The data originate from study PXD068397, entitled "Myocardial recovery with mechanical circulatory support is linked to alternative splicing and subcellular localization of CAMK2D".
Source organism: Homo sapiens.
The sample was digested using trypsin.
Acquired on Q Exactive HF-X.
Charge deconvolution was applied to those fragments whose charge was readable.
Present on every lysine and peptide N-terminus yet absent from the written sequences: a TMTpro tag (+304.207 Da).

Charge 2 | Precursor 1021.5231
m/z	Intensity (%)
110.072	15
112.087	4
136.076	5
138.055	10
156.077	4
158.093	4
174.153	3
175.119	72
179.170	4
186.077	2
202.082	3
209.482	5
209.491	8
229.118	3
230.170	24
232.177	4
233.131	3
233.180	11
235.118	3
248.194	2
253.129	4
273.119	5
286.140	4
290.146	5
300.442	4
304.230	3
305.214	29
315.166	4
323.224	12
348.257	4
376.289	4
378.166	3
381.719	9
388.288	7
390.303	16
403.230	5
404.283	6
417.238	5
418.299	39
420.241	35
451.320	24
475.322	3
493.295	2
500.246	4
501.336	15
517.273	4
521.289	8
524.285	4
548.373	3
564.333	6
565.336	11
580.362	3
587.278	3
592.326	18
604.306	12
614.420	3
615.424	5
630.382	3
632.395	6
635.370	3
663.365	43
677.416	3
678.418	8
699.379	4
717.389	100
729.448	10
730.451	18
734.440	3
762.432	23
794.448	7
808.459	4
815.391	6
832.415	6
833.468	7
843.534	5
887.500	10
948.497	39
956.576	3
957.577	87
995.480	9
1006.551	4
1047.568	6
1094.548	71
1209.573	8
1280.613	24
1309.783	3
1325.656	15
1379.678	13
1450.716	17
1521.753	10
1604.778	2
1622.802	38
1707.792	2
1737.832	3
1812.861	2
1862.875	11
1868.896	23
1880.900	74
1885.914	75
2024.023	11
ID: DTAAVADVYDISNIDR (high)
Modifications: only the fixed ones; Elemental formula: C81[13C]7H141N21[15N]2O32; Calculated mass: 2041.0289 Da; Intensity explained: 51%; Bonds covered: 15 of 15; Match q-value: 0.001; Source protein: Creatine kinase S-type, mitochondrial (CKMT2, P17540); Location: 360-375; Peptide ends: one end was not made by the enzyme; Order taken from the database: none
Peak identities:
717.389  y(6)
175.119  y(1)
1094.548  y(9)
663.365  b(4)
948.497  b(7)
1622.802  y(15)
420.241  b(1)
305.214  intact tag
1280.613  y(11)
762.432  b(5)
592.326  b(3)
1450.716  y(13)
1325.656  b(10)
1379.678  y(12)
604.306  y(5)
1521.753  y(14)
995.480  y(8)
1209.573  y(10)
521.289  b(2)
833.468  b(6)
1047.568  b(8)
832.415  y(7)
564.333  a(3)
815.391  y(7)-NH3
273.119  y(2)-NH3
136.076  Imm-Y
290.146  y(2)
403.230  y(3)
112.087  Imm-R-NH3
286.140  int(VAD)
500.246  y(4)-NH3
158.093  y(1)-NH3
315.166  int(ISN)
517.273  y(4)
699.379  y(6)-H2O
202.082  int(SN)
229.118  int(DI)
635.370  a(4)
734.440  a(5)
587.278  y(5)-NH3
378.166  int(DVY)
493.295  a(2)
1604.778  y(15)-H2O